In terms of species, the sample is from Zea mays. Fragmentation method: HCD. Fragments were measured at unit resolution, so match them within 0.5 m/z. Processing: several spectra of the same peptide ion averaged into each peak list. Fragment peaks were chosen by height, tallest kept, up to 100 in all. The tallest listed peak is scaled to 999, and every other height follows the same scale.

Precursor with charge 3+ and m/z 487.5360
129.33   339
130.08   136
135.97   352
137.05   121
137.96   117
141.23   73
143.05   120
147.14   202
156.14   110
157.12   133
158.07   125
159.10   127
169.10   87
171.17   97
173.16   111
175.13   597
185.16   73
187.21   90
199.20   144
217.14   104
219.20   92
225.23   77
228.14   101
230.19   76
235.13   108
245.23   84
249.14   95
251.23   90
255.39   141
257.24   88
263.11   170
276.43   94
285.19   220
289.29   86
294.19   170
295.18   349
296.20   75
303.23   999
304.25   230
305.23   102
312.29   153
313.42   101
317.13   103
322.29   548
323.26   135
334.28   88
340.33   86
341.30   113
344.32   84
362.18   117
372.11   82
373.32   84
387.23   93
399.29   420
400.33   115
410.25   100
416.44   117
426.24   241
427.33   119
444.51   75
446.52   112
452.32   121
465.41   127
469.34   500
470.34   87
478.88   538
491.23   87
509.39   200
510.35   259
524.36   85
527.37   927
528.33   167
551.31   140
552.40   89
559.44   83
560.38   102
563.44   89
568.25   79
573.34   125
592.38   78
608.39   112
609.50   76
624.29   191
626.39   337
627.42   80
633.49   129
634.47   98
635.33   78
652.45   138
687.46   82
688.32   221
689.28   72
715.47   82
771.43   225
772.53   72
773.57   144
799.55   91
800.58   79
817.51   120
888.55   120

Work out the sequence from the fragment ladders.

Neutral precursor mass: 1459.586 Da, from m/z 487.5360 at charge 3+.

From a start of water plus a proton (19.018), the y ions read from the C-terminal end:
y1 175.13: +156.11 = R
y2 312.29: +137.16 = H
y3 399.29: +87.00 = S
y4 527.37: +128.08 = K/Q
y5 626.39: +99.02 = V
y6 773.57: +147.18 = F
y7 888.55: +114.98 = D
Difference between MH+ and the last y ion: 572.04 = residues left unassigned

b-ion ladder, read starting at the N-terminus, from a single proton (1.007):
b2 263.11: +262.10 = a gap that may be D + F, or D + M(+15.99), or M + M, or V + Y (this step gives no order)
b3 426.24: +163.13 = Y
b4 573.34: +147.10 = possibly F, or M(+15.99)
b5 688.32: +114.98 = D

Result: <gap 262.10>Y<gap 147.10>DFV(K/Q)SHR, incomplete where a mass is shown.

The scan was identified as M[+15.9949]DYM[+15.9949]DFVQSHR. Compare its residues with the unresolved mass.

262.10 Da is M[+15.9949]D, whose residues add up to 262.062.
147.10 Da is M[+15.9949], whose residues add up to 147.035.
Total: 1459.586 Da calculated, 1459.586 Da from the precursor.

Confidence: secure, 99%
Peak labels:
imm. Y	135.97
y1	175.13
a2	235.13
b2	263.11
y2-17	295.18
y2	312.29
y6^2+	387.23
y3	399.29
y3 M+1	400.33
b3	426.24
y4	527.37
y4 M+1	528.33
b4	573.34
y5	626.39
y5 M+1	627.42
b5	688.32
b5 M+1	689.28
y6	773.57
y7	888.55